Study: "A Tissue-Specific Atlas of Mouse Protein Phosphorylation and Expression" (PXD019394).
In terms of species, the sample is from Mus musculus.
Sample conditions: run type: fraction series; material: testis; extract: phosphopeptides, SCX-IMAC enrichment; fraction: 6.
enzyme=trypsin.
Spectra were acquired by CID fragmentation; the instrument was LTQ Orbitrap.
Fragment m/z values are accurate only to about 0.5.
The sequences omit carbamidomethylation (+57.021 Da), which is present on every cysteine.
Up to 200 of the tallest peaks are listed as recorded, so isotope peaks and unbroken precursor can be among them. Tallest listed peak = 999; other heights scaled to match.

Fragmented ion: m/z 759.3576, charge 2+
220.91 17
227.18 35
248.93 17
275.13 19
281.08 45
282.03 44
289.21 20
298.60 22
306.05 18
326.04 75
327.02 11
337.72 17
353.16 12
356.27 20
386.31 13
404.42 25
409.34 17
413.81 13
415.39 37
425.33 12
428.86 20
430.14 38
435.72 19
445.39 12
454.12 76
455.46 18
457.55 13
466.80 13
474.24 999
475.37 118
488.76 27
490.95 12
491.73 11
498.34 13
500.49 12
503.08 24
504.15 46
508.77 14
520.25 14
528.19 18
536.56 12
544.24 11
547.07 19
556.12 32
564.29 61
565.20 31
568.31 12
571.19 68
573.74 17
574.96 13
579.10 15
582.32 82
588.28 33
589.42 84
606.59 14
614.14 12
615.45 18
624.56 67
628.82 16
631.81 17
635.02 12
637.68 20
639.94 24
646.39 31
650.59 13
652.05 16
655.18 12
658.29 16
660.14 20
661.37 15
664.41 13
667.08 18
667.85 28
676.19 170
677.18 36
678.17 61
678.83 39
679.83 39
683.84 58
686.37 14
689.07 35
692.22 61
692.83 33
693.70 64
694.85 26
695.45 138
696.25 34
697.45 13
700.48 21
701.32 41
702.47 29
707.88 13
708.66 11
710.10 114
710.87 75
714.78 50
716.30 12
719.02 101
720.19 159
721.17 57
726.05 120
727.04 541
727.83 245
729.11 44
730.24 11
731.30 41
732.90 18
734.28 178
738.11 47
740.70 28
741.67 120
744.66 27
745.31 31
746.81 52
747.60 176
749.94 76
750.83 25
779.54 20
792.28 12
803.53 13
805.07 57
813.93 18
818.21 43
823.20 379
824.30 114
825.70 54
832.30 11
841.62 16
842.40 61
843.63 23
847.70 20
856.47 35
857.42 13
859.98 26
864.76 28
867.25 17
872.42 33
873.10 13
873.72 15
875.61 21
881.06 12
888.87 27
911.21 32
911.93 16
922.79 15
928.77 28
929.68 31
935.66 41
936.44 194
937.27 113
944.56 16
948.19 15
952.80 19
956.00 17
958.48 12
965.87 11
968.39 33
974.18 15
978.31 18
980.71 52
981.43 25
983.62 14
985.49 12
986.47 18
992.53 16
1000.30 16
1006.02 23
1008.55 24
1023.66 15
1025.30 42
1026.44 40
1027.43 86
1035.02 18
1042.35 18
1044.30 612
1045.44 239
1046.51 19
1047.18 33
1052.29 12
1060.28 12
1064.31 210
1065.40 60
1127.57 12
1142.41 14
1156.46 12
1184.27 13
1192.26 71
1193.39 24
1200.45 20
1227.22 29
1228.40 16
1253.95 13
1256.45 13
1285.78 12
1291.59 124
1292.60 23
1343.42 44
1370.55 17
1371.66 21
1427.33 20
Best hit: PEVQQIM[Oxidation]SDPAMR
Confidence: confident, 99%
Other candidates: n/a
Theoretical neutral mass: 1516.7014 Da; Precursor mass error: -0.5 ppm; Protein match: Stress-induced-phosphoprotein 1 (Stip1, Q60864); Neutral mass: 1516.701 Da; Specificity: one end was not made by the enzyme; Order not shown by the fragments: P1-E2, P10-R13
Explained peaks: y4 (474.24); b9 (1044.30); y7 (823.20); b9 13C (1045.44); y9 (1064.31); y8 (936.44); y6 (676.19); b6 (695.45); y11 (1291.59); y4 13C (475.37); y8 13C (937.27); b9-NH3 (1027.43); y5 (589.42); b5 (582.32); b4 (454.12); b3 (326.04); b7 (842.40); b5-H2O (564.29); y9 13C (1065.40); y6 13C (677.18); b2 (227.18); y11 13C (1292.60)